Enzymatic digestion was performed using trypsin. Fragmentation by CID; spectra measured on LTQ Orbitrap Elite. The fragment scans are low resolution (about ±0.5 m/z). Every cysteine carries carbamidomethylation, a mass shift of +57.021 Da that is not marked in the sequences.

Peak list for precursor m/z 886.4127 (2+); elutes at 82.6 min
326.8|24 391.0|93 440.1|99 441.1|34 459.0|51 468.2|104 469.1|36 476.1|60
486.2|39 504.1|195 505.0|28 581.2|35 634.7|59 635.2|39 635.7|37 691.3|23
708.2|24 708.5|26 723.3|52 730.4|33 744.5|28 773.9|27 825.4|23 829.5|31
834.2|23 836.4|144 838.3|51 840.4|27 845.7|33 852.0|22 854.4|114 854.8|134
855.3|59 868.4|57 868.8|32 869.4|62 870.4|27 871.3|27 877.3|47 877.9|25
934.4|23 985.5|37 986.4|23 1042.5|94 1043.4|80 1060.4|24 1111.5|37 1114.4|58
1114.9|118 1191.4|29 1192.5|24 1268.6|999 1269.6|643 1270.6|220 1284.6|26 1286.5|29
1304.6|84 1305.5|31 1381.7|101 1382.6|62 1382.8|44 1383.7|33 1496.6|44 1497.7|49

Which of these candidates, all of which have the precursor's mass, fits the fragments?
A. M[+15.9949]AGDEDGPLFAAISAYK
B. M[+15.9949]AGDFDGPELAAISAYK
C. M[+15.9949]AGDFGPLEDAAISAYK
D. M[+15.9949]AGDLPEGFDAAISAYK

M[+15.9949]AGDLPEGFDAAISAYK, candidate D.

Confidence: firm
Annotation:
  391.0 b4
  468.2 y4
  469.1 y4 isotope
  476.1 a5
  486.2 b5-H2O
  504.1 b5
  505.0 b5 isotope
  581.2 y5
  634.7 y12²⁺
  691.3 y13²⁺
  723.3 y7
  730.4 b7
  838.3 y8
  877.3 parent-H2O²⁺
  934.4 b9
  985.5 y9
  986.4 y9 isotope
  1042.5 y10
  1191.4 b12
  1192.5 b12 isotope
  1268.6 y12
  1269.6 y12 isotope
  1286.5 b13-H2O
  1304.6 b13
  1305.5 b13 isotope
  1381.7 y13
  1382.6 y13 isotope